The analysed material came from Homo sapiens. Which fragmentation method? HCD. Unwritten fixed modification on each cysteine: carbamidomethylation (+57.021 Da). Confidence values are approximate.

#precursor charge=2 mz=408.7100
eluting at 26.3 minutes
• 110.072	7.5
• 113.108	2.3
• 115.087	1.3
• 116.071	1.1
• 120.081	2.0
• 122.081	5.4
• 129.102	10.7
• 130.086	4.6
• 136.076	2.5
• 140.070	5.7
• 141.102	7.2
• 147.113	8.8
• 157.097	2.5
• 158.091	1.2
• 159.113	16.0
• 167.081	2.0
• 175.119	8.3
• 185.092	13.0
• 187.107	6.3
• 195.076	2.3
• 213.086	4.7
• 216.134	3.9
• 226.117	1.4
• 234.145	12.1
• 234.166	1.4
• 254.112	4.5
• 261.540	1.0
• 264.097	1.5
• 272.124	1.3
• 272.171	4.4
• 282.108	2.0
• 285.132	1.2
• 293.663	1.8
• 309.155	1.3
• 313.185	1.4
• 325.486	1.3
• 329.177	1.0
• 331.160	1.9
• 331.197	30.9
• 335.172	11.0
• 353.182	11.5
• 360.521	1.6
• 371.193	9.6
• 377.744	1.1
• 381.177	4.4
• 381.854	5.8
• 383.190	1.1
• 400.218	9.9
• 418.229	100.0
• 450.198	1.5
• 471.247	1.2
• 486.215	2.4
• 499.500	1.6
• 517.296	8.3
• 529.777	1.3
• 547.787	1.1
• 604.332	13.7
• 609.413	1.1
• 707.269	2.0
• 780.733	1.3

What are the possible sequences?
1) [Gln->pyro-Glu]-QTSVSPSK 0.99

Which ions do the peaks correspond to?
m/z 129.10: y1-18
m/z 130.09: y1-17
m/z 147.11: y1
m/z 159.11: SV-28 internal
m/z 185.09: a2
m/z 187.11: SV internal
m/z 195.08: b2-18
m/z 213.09: b2
m/z 216.13: y2-18
m/z 234.15: y2
m/z 272.12: a3
m/z 282.11: b3-18
m/z 293.66: y6-18^2
m/z 313.19: y3-18
m/z 331.20: y3
m/z 371.19: SVSP internal
m/z 381.18: b4-18
m/z 400.22: y4-18
m/z 418.23: y4
m/z 486.22: b5
m/z 517.30: y5
m/z 604.33: y6

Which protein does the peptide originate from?
Intercellular adhesion molecule 1 (ICAM1, P05362), residues 28 to 35.

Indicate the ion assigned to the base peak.
The peak at m/z 418.229 is the ion y4, which here means the last 4 residues (SPSK), charge 1+.

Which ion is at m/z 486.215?
The peak at m/z 486.215 is assigned to b5, which represents the first 5 residues (QTSVS), charge 1+.

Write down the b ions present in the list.
b2 and b5.